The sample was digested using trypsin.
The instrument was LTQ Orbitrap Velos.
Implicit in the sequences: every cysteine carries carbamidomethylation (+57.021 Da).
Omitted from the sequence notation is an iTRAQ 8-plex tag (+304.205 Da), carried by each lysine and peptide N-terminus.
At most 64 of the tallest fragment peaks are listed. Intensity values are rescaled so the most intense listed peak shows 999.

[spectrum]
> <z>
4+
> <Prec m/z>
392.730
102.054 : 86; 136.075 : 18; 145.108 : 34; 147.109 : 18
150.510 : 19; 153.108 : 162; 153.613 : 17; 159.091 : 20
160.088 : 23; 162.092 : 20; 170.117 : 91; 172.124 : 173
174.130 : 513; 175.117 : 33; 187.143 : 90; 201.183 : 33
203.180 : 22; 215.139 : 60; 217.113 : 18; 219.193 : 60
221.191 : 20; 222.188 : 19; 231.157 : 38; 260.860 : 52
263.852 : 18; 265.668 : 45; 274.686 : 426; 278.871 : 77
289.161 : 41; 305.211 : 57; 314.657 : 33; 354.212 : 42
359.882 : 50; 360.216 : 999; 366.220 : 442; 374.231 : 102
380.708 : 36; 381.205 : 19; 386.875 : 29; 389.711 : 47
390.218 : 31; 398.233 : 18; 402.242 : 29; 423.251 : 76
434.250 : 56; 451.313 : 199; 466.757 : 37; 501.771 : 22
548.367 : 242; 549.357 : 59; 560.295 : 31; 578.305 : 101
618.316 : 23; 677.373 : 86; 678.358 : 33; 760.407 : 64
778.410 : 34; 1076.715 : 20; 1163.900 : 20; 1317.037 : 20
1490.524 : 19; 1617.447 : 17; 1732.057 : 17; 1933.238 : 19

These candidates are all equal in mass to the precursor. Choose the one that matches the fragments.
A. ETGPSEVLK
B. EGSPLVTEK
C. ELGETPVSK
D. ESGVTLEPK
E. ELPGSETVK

D. How many b and y ions does each candidate match? 2 for A, 3 for B, 2 for C, 7 for D and 2 for E.

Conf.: strong, 90%
Fragment matches: 451.313 (y1), 548.367 (y2), 274.686 (y2(2+)), 434.250 (b1), 578.305 (b3), 677.373 (b4), 778.410 (b5), 560.295 (b3-18), 760.407 (b5-18), 102.054 (Imm-E), 305.211 (intact tag)